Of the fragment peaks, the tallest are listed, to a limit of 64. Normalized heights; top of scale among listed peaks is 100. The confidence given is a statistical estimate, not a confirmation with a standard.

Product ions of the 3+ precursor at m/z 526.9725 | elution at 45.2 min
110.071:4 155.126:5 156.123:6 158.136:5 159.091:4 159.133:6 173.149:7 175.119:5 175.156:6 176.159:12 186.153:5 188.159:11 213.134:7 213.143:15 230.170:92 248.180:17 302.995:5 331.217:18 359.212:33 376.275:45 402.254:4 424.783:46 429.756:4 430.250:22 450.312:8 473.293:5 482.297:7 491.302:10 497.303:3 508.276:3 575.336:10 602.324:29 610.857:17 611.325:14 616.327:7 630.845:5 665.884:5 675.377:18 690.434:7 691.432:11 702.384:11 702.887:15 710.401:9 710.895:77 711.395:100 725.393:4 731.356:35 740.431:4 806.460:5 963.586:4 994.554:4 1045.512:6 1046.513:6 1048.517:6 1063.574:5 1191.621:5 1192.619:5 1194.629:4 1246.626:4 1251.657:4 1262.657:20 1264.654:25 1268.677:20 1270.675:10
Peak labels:
- y1, 376.28
- y2, 491.30
- y3++, 424.78
- y4, 963.59
- y4++, 482.30
- y5++, 575.34
- y6++, 610.86
- b1, 359.21
- b2, 430.25
- b3, 616.33
- b4, 731.36
- b6++, 602.32
- y2-H2O, 473.29
- a1, 331.22
- a2, 402.25
- imm W, 159.09
- tag ion, 230.17
ID: [TMT6plex]-EAWDK[TMT6plex]DK[TMT6plex]
Estimated confidence: 0.99
Modifications: a TMT 6/10/11-plex tag on the N-terminus, a TMT 6/10/11-plex tag on K5 and a TMT 6/10/11-plex tag on K7
Formula: C63[13C]12H118N13[15N]3O20
Explained intensity: 42%
Bond coverage: 6 of 6
Protein match: Nebulin (NEB, F6U1P4)
Species: Equus caballus
Neutral mass: 1577.896 Da
Stretches of unproven order: none

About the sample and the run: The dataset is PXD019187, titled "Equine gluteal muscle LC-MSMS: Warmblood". The sample was obtained from Equus caballus. Conditions of this sample: strain: Warmblood; material: gluteus medius muscle; mixed groups: myofibrillar myopathy and control horses in one TMT10 set; extract: RIPA buffer protein extract, tryptic peptides. Proteins were digested with trypsin. Instrument | Q Exactive HF.